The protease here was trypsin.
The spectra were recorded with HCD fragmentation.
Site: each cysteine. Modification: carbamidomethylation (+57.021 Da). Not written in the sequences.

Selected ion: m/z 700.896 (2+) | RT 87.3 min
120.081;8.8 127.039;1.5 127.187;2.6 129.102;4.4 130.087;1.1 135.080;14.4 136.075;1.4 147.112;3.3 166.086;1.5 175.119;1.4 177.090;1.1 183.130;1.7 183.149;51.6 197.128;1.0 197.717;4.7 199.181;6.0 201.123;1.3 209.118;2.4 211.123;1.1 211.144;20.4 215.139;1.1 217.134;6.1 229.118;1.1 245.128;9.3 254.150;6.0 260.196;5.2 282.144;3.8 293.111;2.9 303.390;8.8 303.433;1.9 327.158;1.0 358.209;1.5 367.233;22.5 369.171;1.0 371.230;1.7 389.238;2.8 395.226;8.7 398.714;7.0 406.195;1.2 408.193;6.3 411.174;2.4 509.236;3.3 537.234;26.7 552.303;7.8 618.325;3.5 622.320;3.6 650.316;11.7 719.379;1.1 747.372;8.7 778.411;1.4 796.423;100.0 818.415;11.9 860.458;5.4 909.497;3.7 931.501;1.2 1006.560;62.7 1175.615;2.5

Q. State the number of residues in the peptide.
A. 12 residues.

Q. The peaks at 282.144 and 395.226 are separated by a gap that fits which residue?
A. The distance between the peaks is 113.082, which fits the residue mass of leucine or isoleucine (L/I), 113.084.

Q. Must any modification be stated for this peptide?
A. Yes, it bears cyclisation to pyroglutamate on the N-terminus.

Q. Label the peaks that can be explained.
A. y1 147.112 | y2 260.196 | y3 389.238 | y4 552.303 | y6 796.423 | y6++ 398.714 | y7 909.497 | y8 1006.560 | b3 282.144 | b4 395.226 | y1-H2O 129.102 | y1-NH3 130.087 | y3-H2O 371.230 | y6-H2O 778.411 | a3 254.150 | a4 367.233 | IP-CO internal 183.149 | IP internal 211.144 | PF-CO internal 217.134 | PF internal 245.128 | YE internal 293.111 | IPF internal 358.209 | YEI internal 406.195 | PFY internal 408.193 | PFYE internal 537.234 | PIPFY internal 618.325 | PFYEI internal 650.316 | PIPFYE internal 747.372 | immonium F 120.081 | immonium Y 136.075

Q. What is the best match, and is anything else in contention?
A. (pyro)-QGLIPIPFYEIK, 0.99

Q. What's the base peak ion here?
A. m/z 796.423 is labelled y6, which refers to the last 6 residues (PFYEIK), charge 1+.

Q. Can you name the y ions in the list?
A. y1, y2, y3, y4, y6, y7 and y8.

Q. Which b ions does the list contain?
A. b3 and b4.